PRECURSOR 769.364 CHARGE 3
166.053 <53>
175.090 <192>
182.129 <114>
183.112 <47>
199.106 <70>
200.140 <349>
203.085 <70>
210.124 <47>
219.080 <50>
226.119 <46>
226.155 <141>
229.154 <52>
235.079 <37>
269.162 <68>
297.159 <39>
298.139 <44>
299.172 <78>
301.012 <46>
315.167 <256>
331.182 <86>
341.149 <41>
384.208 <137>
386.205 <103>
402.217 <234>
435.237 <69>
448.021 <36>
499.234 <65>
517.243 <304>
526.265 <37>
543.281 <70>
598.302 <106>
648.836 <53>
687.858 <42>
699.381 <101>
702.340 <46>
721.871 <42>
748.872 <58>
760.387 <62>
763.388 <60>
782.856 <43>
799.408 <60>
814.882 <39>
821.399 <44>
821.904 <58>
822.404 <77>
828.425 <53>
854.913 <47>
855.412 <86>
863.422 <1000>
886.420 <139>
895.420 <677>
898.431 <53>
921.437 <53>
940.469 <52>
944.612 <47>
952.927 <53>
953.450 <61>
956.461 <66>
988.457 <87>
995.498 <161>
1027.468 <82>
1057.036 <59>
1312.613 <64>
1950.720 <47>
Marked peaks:
166.053 y_1
763.388 y_6
782.856 y_13^2
895.420 y_16^2
952.927 y_17^2
988.457 y_18^2
203.085 b_2
331.182 b_3
402.217 b_4
517.243 b_5
699.381 y_6-CH4SO
828.425 y_7-CH4SO
863.422 y_16-CH4SO^2
886.420 y_16-H2O^2
384.208 b_4-H2O
499.234 b_5-H2O
898.431 b_17-NH3^2
175.090 a_2
226.119 int. PGA
315.167 int. KAD
386.205 int. AKAD
Top hit: MAKADPGAAGRQMEEIRAEQM(+15.99) (prob. 0.80); MAKADPGAAGRQM(+15.99)EEIRAEQM (prob. 0.10)
Localization is not certain.
Protein's organism: Nitrospira moscoviensis

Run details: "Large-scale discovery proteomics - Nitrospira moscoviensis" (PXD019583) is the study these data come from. Source species: Nitrospira moscoviensis. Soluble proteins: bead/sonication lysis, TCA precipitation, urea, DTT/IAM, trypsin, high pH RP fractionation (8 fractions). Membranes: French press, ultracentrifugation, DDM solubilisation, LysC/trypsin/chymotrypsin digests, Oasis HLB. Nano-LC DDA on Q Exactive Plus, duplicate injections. The sample: strain: M-1; genome: NZ_CP011801.1; material: cells; medium: NOB mineral salts medium with nitrite; setting: membrane bioreactor, steady state; extract: membrane protein fraction (DDM solubilised). Enzyme: chymotrypsin.